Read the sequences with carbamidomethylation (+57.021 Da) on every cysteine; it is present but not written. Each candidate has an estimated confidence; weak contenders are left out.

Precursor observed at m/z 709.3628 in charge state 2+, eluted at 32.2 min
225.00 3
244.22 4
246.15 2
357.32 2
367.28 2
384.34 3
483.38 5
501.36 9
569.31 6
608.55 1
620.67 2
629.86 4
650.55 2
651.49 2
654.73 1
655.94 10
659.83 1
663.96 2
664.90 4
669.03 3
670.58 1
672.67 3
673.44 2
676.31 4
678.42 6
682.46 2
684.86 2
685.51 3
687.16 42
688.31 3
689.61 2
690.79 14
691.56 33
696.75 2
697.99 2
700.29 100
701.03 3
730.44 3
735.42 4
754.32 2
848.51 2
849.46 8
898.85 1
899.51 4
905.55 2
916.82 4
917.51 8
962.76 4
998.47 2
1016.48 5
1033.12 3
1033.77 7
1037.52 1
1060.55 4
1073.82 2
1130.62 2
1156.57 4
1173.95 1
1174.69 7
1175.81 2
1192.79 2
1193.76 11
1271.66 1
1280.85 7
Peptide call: HSCAILNDVGTPK[+6.0201], probability 98%
Calculated monoisotopic mass: 1416.7127 Da
Share of listed intensity explained: 38%
Source protein: tRNA threonylcarbamoyladenosine dehydratase 2 (TCD2, P36101)
Stretches of unproven order: N7-K13
Ion assignments:
357.32: a3
569.31: b5
682.46: b6
700.29: precursor-18^2
849.46: y8
962.76: y9
1033.77: y10
1193.76: y11
1280.85: y12

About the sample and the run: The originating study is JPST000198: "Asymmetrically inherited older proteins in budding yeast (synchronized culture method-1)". Sampled organism(s): Saccharomyces cerevisiae. The sample: material: mother cells; treatment: alpha-factor synchronization; time: one cell cycle after G1 release; fraction: fraction 12. Cleaved with trypsin. Instrument for these spectra: LTQ Orbitrap. Fragment masses are of low resolution, good to about 0.5 m/z.